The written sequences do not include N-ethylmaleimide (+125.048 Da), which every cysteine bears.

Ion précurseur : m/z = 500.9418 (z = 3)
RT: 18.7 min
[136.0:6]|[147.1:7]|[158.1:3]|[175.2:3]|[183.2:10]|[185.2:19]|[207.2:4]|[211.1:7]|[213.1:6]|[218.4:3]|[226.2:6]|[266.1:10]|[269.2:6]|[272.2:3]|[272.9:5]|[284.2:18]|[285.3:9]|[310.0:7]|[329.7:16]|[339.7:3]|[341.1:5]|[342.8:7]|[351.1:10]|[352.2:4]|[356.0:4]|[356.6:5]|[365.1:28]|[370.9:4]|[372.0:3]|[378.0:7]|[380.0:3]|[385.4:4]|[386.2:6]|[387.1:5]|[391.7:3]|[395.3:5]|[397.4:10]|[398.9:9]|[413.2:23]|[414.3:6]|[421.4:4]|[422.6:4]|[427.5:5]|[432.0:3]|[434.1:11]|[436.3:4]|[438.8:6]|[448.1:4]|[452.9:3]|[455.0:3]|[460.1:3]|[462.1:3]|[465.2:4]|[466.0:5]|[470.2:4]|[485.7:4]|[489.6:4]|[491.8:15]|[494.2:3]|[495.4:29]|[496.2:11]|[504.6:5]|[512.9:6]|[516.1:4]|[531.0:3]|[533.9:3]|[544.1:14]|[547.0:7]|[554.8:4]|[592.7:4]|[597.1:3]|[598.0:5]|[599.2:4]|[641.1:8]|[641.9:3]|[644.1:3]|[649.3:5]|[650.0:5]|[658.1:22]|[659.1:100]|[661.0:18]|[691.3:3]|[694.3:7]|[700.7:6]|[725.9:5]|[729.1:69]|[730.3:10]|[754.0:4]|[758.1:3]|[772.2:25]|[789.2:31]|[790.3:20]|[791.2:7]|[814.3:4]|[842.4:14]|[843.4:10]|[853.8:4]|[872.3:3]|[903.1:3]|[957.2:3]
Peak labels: y5 659.1; b6 729.1; b6++ 365.1; y6 772.2; b3 413.2; b5 658.1; y2 284.2; b5++ 329.7; b7 842.4; b4 544.1; b6 isotope 730.3; y3 397.4; y2-H2O 266.1; y1 147.1; Imm-Y 136.0; b3 isotope 414.3
Ranking:
  RQQMNALYVIHK | very high, 99%
Formula: C66H109N21O17S; Precursor error: +0.3 ppm; Matched intensity: 42%; Cleavages seen: 8 of 11; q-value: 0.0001

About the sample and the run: Cleaved with trypsin. Run on Orbitrap Fusion Lumos, fragmented with HCD. The fragment scans are low resolution (about ±0.5 m/z).